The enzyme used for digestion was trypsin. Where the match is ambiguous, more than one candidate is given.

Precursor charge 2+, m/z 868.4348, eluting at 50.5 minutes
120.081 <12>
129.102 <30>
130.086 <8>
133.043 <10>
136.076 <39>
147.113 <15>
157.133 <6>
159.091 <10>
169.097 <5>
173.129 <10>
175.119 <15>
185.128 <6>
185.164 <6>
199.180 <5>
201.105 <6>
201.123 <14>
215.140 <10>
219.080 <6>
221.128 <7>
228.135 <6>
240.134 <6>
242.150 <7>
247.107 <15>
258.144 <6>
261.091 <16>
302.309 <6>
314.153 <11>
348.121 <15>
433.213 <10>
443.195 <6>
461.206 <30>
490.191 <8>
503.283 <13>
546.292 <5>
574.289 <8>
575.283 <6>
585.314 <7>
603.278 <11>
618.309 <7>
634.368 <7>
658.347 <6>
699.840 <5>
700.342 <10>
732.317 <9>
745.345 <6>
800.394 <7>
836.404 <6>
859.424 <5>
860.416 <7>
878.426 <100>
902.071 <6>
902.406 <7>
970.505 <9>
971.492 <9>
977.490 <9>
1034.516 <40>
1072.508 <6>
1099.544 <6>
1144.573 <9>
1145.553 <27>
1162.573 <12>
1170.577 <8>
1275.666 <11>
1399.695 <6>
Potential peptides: {"LSMEIQGVPYDNIEK": "99%"}
Modified residues: none | Chemical formula: C76H122N18O26S | Theoretical neutral mass: 1734.8498 Da | Matched intensity: 68% | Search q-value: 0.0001 | Precursor neutral mass: 1734.855 Da
Ions assigned: 129.102 (y1-H2O); 130.086 (y1-NH3); 136.076 (immonium Y); 147.113 (y1); 173.129 (a2); 201.123 (b2); 219.080 (SM internal); 228.135 (NI internal); 242.150 (IQ internal); 258.144 (y2-H2O); 261.091 (ME internal); 314.153 (b3-H2O); 348.121 (SME internal); 433.213 (a4); 443.195 (b4-H2O); 461.206 (b4); 490.191 (PYDN internal); 503.283 (y4); 546.292 (a5); 574.289 (b5); 603.278 (PYDNI internal); 618.309 (y5); 732.317 (PYDNIE internal); 859.424 (precursor-H2O²⁺); 860.416 (y7-H2O); 878.426 (y7); 977.490 (y8); 1034.516 (y9); 1144.573 (y10-H2O); 1145.553 (y10-NH3); 1162.573 (y10); 1275.666 (y11)